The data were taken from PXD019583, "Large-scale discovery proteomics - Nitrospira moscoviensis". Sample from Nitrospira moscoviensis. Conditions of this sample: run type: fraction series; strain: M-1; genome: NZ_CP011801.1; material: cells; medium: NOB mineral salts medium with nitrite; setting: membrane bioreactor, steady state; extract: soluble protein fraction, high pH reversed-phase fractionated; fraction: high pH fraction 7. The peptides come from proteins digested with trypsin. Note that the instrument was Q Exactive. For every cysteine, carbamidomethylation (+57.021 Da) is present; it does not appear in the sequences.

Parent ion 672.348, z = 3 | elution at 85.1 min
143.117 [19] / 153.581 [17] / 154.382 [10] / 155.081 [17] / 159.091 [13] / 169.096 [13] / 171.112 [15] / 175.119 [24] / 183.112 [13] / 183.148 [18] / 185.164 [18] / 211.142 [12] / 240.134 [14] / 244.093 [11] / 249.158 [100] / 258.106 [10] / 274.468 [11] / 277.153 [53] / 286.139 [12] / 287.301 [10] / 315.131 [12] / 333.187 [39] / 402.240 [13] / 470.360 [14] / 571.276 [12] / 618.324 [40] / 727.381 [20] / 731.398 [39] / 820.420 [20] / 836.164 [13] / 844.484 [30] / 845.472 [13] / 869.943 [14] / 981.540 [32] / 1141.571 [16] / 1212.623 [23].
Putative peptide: LYVADAGLACHLLGIDSAR (prob. 0.99)
Modifications: only the fixed ones | Bond coverage: 11 of 18 | Organism: Nitrospira moscoviensis | Observed mass: 2014.022 Da | Order not fixed by the main ion series: L1-Y2, A4-D5, A6-L8, G14-D16, S17-A18
Annotated peaks:
int VA-CO 143.117
int VA 171.112
y1 175.119
int DAG 244.093
a2 249.158
int ADA 258.106
b2 277.153
int VAD 286.139
int ADAG 315.131
y3 333.187
y6 618.324
y14++ 727.381
y7 731.398
y16++ 820.420
y8 844.484
y17++ 869.943
y9 981.540
y10 1141.571
y11 1212.623